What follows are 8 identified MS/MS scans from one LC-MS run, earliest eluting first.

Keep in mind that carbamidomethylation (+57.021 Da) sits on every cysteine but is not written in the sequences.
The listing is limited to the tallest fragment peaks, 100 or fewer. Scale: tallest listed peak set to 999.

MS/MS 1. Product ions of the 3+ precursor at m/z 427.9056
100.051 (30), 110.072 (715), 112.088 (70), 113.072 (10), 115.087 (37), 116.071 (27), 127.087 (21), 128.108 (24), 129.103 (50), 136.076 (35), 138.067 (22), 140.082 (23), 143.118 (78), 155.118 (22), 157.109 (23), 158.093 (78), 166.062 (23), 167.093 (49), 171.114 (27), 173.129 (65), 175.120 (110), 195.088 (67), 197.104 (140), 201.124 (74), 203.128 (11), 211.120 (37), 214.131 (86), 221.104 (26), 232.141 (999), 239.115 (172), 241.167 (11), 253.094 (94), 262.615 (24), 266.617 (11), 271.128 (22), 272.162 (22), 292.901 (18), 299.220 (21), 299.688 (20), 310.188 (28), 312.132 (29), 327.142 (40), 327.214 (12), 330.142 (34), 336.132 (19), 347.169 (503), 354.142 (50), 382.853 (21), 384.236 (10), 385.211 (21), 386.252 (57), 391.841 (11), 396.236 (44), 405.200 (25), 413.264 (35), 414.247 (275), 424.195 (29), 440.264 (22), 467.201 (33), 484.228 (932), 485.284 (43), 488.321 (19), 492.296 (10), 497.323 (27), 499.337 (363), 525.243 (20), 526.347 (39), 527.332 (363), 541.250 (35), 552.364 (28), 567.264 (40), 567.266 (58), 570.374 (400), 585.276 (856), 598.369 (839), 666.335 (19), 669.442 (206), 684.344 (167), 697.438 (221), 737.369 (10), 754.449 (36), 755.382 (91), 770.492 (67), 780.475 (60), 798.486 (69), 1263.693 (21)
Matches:
* GRLSIAVTHDGR: 0.99
Intensity explained: 89%; Cleavages seen: 10 of 11; Protein match: 40S ribosomal protein S4 (PF3D7_1105400, Q8IIU8); Order taken from the database: G1-R2
Matched peaks: 110.072 = H immonium; 112.088 = R-NH3 immonium; 143.118 = internal AV-CO; 157.109 = y1-H2O; 158.093 = y1-NH3; 171.114 = internal AV; 173.129 = internal LS-CO; 175.120 = y1; 197.104 = b2-NH3; 201.124 = internal LS; 211.120 = internal TH-CO; 214.131 = b2; 221.104 = internal TH-H2O; 232.141 = y2; 239.115 = internal TH; 253.094 = internal HD; 272.162 = internal SIA; 299.220 = a3; 299.688 = b6++; 310.188 = b3-NH3; 327.214 = b3; 330.142 = y3-NH3; 336.132 = internal THD-H2O; 347.169 = y3; 354.142 = internal THD; 386.252 = a4; 396.236 = b4-H2O; 414.247 = b4; 467.201 = y4-NH3; 484.228 = y4; 499.337 = a5; 527.332 = b5; 567.264 = y5-H2O; 570.374 = a6; 585.276 = y5; 598.369 = b6; 666.335 = y6-H2O; 669.442 = a7; 684.344 = y6; 697.438 = b7; 737.369 = y7-H2O; 755.382 = y7; 770.492 = a8; 780.475 = b8-H2O; 798.486 = b8

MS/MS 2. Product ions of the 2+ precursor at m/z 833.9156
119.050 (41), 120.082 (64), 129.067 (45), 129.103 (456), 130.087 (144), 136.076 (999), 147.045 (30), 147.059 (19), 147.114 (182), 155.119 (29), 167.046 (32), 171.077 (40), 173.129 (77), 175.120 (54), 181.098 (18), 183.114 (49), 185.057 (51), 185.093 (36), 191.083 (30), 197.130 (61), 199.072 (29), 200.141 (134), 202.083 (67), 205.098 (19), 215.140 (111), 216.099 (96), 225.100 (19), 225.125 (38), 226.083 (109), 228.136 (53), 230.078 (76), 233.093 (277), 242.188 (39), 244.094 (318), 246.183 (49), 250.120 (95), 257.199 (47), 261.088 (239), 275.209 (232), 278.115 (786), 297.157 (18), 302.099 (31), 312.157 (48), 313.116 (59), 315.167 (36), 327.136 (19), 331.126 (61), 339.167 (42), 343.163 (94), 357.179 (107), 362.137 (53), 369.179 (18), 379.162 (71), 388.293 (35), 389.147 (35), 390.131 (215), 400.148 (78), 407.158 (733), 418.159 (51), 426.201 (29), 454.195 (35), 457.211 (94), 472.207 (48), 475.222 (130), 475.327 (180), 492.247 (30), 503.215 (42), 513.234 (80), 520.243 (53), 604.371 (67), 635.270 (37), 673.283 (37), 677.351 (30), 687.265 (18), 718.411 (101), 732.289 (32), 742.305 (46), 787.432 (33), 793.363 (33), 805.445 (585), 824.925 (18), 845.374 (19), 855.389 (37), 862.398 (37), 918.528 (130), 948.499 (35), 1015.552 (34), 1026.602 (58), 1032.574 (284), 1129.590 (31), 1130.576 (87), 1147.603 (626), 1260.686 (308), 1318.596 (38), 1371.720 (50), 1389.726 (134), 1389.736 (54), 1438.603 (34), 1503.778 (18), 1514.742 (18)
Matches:
* YNEIDNISNESIKK: 0.99
Intensity explained: 79%; Cleavages seen: 13 of 13; Protein match: DnaJ protein, putative (PF3D7_0823800, Q8IB72); Order taken from the database: none
Matched peaks: 129.103 = y1-H2O; 130.087 = y1-NH3; 136.076 = Y immonium; 147.114 = y1; 200.141 = internal NI-CO; 202.083 = internal SN; 216.099 = internal NE-CO; 226.083 = internal NE-H2O; 228.136 = internal NI; 230.078 = internal DN; 242.188 = internal IK; 244.094 = internal NE; 250.120 = a2; 257.199 = y2-H2O; 261.088 = b2-NH3; 275.209 = y2; 278.115 = b2; 297.157 = internal NIS-H2O; 313.116 = internal SNE-H2O; 315.167 = internal NIS; 331.126 = internal SNE; 339.167 = internal NEI-H2O; 343.163 = internal IDN; 357.179 = internal NEI; 379.162 = a3; 388.293 = y3; 389.147 = b3-H2O; 390.131 = b3-NH3; 407.158 = b3; 418.159 = internal SNES; 472.207 = internal NEID; 475.327 = y4; 492.247 = a4; 503.215 = b4-NH3; 520.243 = b4; 604.371 = y5; 635.270 = b5; 718.411 = y6; 732.289 = b6-NH3; 787.432 = y7-H2O; 805.445 = y7; 845.374 = b7-NH3; 862.398 = b7; 918.528 = y8; 1015.552 = y9-NH3; 1032.574 = y9; 1129.590 = y10-H2O; 1130.576 = y10-NH3; 1147.603 = y10; 1260.686 = y11; 1371.720 = y12-H2O; 1389.726 = y12; 1503.778 = y13

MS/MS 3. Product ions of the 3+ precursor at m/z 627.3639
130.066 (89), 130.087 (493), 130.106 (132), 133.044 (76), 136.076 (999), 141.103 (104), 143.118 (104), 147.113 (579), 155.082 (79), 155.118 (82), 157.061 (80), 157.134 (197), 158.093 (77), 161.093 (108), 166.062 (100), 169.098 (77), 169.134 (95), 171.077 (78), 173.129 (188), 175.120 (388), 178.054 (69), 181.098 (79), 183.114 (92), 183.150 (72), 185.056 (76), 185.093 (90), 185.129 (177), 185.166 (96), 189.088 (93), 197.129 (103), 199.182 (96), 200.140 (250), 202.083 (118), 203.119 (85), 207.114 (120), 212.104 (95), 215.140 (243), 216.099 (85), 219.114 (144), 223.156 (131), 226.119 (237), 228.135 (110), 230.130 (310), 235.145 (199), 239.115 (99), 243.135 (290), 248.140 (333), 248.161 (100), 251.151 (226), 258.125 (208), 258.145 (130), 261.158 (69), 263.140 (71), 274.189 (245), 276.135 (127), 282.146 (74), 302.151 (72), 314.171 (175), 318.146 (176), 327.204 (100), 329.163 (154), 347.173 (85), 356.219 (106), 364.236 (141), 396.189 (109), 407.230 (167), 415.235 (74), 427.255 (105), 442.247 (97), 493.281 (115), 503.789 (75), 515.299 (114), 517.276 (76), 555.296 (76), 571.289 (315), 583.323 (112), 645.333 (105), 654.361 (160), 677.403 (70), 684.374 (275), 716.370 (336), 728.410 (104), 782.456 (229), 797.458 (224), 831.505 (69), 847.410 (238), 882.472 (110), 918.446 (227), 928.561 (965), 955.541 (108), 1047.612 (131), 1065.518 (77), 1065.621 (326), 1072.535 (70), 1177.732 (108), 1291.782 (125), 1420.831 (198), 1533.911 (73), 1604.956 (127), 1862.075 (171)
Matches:
* QFALEILHPNKGSVAKK: 0.99
Intensity explained: 35%; Cleavages seen: 8 of 16; Protein match: 40S ribosomal protein S24 (PF3D7_0519400, Q8I3R6); Order taken from the database: Q1-F2, N10-K16
Matched peaks: 130.087 = y1-NH3; 147.113 = y1; 248.140 = a2; 258.125 = b2-H2O; 258.145 = internal SVA; 276.135 = b2; 314.171 = internal ALE; 329.163 = b3-H2O; 347.173 = b3; 356.219 = internal LEI; 364.236 = internal ILH; 427.255 = internal ALEI; 442.247 = b4-H2O; 493.281 = internal EILH; 571.289 = b5-H2O; 583.323 = internal PNKGSV; 684.374 = b6-H2O; 797.458 = b7-H2O; 831.505 = y8; 928.561 = y9; 1047.612 = y10-H2O; 1065.621 = y10; 1291.782 = y12; 1420.831 = y13; 1533.911 = y14; 1604.956 = y15

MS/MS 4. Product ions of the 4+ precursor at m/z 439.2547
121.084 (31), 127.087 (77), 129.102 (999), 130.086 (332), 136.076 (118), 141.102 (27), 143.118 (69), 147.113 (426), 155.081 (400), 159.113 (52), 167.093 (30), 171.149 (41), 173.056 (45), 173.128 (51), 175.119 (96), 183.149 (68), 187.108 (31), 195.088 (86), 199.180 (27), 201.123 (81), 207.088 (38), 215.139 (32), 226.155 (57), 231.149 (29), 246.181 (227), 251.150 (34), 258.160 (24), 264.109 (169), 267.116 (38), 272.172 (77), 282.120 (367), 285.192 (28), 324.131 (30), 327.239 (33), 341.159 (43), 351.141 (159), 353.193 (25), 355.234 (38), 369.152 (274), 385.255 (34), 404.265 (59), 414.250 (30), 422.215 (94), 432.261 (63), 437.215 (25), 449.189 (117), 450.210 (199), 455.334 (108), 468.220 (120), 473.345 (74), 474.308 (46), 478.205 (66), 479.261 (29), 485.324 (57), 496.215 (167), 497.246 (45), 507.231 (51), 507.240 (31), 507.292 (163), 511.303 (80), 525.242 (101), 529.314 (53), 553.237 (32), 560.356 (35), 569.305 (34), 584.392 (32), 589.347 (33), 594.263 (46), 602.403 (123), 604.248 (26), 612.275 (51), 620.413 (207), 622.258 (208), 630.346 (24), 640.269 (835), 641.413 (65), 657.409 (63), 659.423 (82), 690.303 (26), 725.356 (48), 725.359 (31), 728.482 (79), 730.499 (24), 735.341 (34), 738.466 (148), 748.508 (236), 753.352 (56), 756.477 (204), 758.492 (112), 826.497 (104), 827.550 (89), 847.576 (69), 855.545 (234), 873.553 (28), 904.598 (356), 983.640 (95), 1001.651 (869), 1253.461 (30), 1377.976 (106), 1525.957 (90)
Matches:
* SGHSVGDLPGVKFKVVK: 0.99
Intensity explained: 67%; Cleavages seen: 14 of 16; Protein match: 40S ribosomal protein S23, putative (PF3D7_0306900, O97248); Order taken from the database: S1-H3
Matched peaks: 127.087 = internal PG-CO; 129.102 = y1-H2O; 130.086 = y1-NH3; 147.113 = y1; 155.081 = internal PG; 159.113 = internal SV-CO; 167.093 = internal GH-CO; 173.056 = internal GD; 173.128 = y3++; 187.108 = internal SV; 195.088 = internal GH; 246.181 = y2; 264.109 = b3-H2O; 282.120 = b3; 285.192 = internal GVK; 327.239 = y3-H2O; 341.159 = a4; 351.141 = b4-H2O; 369.152 = b4; 404.265 = internal KFK; 432.261 = internal GVKF; 450.210 = b5-H2O; 455.334 = y4-H2O; 468.220 = b5; 473.345 = y4; 474.308 = internal FKVV; 497.246 = a6; 507.231 = b6-H2O; 525.242 = b6; 529.314 = internal PGVKF; 612.275 = a7; 620.413 = y5; 622.258 = b7-H2O; 640.269 = b7; 657.409 = internal PGVKFK; 725.359 = a8; 735.341 = b8-H2O; 748.508 = y6; 753.352 = b8; 847.576 = y7; 904.598 = y8; 1001.651 = y9

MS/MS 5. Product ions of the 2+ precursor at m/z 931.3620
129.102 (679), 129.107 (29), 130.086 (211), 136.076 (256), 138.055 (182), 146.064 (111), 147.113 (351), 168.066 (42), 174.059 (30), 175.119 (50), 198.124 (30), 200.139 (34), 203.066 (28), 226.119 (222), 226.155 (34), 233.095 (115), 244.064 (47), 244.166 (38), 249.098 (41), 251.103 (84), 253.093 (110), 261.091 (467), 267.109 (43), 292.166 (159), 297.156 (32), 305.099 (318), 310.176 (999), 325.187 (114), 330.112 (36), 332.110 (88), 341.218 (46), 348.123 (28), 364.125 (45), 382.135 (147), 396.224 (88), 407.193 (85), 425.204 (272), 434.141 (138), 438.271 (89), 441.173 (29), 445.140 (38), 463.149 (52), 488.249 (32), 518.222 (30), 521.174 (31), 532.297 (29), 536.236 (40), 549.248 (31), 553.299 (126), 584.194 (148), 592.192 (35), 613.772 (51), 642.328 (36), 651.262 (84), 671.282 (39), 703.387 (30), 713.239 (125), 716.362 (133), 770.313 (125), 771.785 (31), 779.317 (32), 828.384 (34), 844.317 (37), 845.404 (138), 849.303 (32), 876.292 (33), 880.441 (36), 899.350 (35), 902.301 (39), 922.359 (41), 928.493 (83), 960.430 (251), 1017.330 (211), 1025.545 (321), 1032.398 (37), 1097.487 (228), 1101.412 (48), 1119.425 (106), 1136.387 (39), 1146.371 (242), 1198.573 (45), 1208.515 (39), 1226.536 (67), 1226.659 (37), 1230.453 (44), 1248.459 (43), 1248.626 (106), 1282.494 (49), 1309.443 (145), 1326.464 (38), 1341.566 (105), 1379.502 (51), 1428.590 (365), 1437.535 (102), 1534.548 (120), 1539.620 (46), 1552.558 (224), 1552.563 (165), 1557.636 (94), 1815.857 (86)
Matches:
* (+42.01)-MMESDEHDEYKDYK: 0.99
Intensity explained: 71%; Cleavages seen: 13 of 13; Protein match: Mediator of RNA polymerase II transcription subunit 14 (PF3D7_0709300, Q8IBZ6); Order taken from the database: none
Matched peaks: 129.102 = y1-H2O; 130.086 = y1-NH3; 136.076 = Y immonium; 146.064 = a1; 147.113 = y1; 174.059 = b1; 203.066 = internal SD; 233.095 = internal ME-CO; 249.098 = internal EH-H2O; 253.093 = internal HD; 261.091 = internal ME; 267.109 = internal EH; 292.166 = y2-H2O; 305.099 = b2; 310.176 = y2; 330.112 = internal MES-H2O; 332.110 = internal ESD; 348.123 = internal MES; 364.125 = internal DEH-H2O; 382.135 = internal DEH; 407.193 = y3-H2O; 425.204 = y3; 434.141 = b3; 463.149 = internal MESD; 521.174 = b4; 536.236 = internal DEYK; 549.248 = y8++; 553.299 = y4; 613.772 = y9++; 671.282 = y10++; 716.362 = y5; 770.313 = y12-H2O++; 779.317 = y12++; 828.384 = y6-NH3; 845.404 = y6; 849.303 = b13-H2O++; 902.301 = b7; 922.359 = p-H2O++; 960.430 = y7; 1017.330 = b8; 1097.487 = y8; 1146.371 = b9; 1208.515 = y9-H2O; 1226.536 = y9; 1309.443 = b10; 1341.566 = y10; 1428.590 = y11; 1437.535 = b11; 1534.548 = b12-H2O; 1539.620 = y12-H2O; 1552.558 = b12; 1557.636 = y12

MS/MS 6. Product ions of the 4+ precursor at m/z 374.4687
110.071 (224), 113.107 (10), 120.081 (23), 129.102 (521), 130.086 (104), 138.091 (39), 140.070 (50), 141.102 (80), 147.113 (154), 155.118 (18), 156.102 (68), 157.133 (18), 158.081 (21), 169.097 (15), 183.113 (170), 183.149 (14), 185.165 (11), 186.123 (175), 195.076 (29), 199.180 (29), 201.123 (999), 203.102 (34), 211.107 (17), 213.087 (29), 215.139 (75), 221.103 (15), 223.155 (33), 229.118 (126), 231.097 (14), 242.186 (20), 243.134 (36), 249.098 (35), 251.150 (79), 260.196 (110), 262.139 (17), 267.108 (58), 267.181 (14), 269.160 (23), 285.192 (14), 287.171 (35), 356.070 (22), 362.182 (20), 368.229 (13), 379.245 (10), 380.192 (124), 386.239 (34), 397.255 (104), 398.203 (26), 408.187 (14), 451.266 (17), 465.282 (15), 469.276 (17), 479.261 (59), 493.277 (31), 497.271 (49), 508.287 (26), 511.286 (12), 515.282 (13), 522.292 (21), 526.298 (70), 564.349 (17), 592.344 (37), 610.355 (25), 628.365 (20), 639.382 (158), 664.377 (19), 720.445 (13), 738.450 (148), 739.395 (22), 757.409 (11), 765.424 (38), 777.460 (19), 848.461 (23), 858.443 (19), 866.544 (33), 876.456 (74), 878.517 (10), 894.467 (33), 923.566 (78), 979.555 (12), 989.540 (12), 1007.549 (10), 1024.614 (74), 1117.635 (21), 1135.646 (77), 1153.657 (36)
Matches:
* LDLETGKVLEHLK: 0.99
Intensity explained: 76%; Cleavages seen: 11 of 12; Protein match: 40S ribosomal protein S4 (PF3D7_1105400, Q8IIU8); Order taken from the database: L1-D2
Matched peaks: 110.071 = H immonium; 129.102 = y1-H2O; 130.086 = y1-NH3; 147.113 = y1; 186.123 = internal GK; 201.123 = a2; 203.102 = internal ET-CO; 211.107 = b2-H2O; 213.087 = internal ET-H2O; 215.139 = internal LE-CO; 223.155 = internal HL-CO; 229.118 = b2; 231.097 = internal ET; 242.186 = y2-H2O; 243.134 = internal LE; 249.098 = internal EH-H2O; 251.150 = internal HL; 260.196 = y2; 267.108 = internal EH; 269.160 = internal TGK-H2O; 285.192 = internal GKV; 287.171 = internal TGK; 362.182 = internal LEH-H2O; 379.245 = y3-H2O; 380.192 = internal LEH; 386.239 = internal TGKV; 397.255 = y3; 479.261 = internal VLEH; 493.277 = internal LEHL; 508.287 = y4-H2O; 526.298 = y4; 639.382 = y5; 720.445 = y6-H2O; 738.450 = y6; 739.395 = b7-H2O; 757.409 = b7; 866.544 = y7; 923.566 = y8; 1024.614 = y9; 1135.646 = y10-H2O; 1153.657 = y10

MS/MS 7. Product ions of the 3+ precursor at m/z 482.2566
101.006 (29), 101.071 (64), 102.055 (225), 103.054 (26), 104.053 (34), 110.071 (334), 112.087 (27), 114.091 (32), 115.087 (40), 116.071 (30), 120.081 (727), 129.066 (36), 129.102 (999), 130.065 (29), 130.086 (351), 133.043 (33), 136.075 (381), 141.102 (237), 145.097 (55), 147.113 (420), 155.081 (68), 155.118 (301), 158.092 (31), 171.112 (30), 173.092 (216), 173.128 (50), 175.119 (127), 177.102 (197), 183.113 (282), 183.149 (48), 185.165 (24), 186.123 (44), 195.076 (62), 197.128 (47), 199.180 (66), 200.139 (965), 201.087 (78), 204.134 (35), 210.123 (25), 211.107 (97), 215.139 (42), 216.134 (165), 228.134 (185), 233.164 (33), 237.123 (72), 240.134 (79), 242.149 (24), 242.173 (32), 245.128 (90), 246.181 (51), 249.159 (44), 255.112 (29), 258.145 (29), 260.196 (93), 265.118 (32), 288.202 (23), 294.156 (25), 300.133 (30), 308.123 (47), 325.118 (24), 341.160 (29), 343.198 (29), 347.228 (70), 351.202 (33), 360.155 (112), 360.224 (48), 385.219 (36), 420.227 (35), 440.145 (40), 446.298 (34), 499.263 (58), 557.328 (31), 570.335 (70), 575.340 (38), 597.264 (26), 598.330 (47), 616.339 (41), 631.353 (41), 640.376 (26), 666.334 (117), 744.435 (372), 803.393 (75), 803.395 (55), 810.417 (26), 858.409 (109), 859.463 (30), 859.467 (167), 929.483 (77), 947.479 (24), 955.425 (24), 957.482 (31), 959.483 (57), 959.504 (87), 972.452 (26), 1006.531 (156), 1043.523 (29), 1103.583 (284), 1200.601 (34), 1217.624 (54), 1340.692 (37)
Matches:
* NINPFDIRDNVK: 0.99
Intensity explained: 47%; Cleavages seen: 9 of 11; Protein match: Protein LTV1 homolog (PF3D7_0214400, O96224); Order taken from the database: N1-I2, R8-D9
Matched peaks: 112.087 = R-NH3 immonium; 120.081 = F immonium; 129.102 = y1-H2O; 130.086 = y1-NH3; 147.113 = y1; 200.139 = a2; 210.123 = b2-H2O; 211.107 = b2-NH3; 228.134 = b2; 246.181 = y2; 343.198 = y3-NH3; 360.155 = internal PFD; 360.224 = y3; 385.219 = internal DIR; 499.263 = internal IRDN; 631.353 = y5; 744.435 = y6; 859.463 = y7; 1006.531 = y8; 1103.583 = y9; 1200.601 = y10-NH3; 1217.624 = y10

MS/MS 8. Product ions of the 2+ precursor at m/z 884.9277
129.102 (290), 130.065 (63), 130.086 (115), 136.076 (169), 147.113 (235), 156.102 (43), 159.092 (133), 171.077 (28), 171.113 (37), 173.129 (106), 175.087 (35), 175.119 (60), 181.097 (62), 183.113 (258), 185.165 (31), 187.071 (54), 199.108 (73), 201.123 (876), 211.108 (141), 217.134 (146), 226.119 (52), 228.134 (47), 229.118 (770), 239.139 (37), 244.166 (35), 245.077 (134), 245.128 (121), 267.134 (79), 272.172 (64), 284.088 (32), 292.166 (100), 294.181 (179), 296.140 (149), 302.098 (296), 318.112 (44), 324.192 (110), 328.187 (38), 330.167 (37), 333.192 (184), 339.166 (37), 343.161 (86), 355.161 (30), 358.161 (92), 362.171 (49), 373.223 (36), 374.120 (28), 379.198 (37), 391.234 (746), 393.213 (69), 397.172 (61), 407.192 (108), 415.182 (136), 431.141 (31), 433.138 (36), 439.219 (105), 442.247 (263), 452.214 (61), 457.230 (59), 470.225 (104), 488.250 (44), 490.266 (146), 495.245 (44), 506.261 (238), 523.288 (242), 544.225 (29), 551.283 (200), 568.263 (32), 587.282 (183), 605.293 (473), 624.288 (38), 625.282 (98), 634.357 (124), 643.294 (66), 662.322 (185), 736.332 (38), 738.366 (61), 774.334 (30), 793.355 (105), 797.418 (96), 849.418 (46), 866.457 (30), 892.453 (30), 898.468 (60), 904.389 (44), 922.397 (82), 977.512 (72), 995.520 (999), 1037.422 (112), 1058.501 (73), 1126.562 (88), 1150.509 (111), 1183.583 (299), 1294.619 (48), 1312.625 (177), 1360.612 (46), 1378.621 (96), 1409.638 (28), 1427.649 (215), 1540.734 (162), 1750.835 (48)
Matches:
* EVLDEGMPTYKDPFK: 0.99
Intensity explained: 70%; Cleavages seen: 13 of 14; Protein match: HSP40, subfamily A (PF3D7_1437900, Q8IL88); Order taken from the database: E1-V2
Matched peaks: 129.102 = y1-H2O; 130.086 = y1-NH3; 136.076 = Y immonium; 147.113 = y1; 171.113 = internal PT-CO; 181.097 = internal PT-H2O; 187.071 = internal EG; 199.108 = internal PT; 201.123 = a2; 211.108 = b2-H2O; 217.134 = internal PF-CO; 229.118 = b2; 245.077 = internal DE; 245.128 = internal PF; 284.088 = internal DEG-H2O; 292.166 = internal YK; 294.181 = y2; 302.098 = internal DEG; 318.112 = internal EGM; 324.192 = b3-H2O; 328.187 = internal VLD; 358.161 = internal LDE; 362.171 = internal PTY; 373.223 = y3-H2O; 391.234 = y3; 393.213 = internal TYK; 407.192 = internal YKD; 415.182 = internal LDEG; 433.138 = internal DEGM; 439.219 = b4-H2O; 457.230 = b4; 488.250 = y4-H2O; 490.266 = internal PTYK; 506.261 = y4; 568.263 = b5-H2O; 605.293 = internal PTYKD; 625.282 = b6-H2O; 634.357 = y5; 643.294 = b6; 774.334 = b7; 797.418 = y6; 898.468 = y7; 977.512 = y8-H2O; 995.520 = y8; 1126.562 = y9; 1183.583 = y10; 1294.619 = y11-H2O; 1312.625 = y11; 1360.612 = b12-H2O; 1378.621 = b12; 1409.638 = y12-H2O; 1427.649 = y12; 1540.734 = y13

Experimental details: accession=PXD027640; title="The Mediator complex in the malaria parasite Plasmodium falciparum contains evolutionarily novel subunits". The sample analysed here came from Plasmodium falciparum 3D7. Experimental condition: strain: 3D7; genotype: PfMed31 HA-tagged; treatment: bait: PfMed31-HA. Proteins were cut into peptides with trypsin. MS/MS acquired on Q Exactive.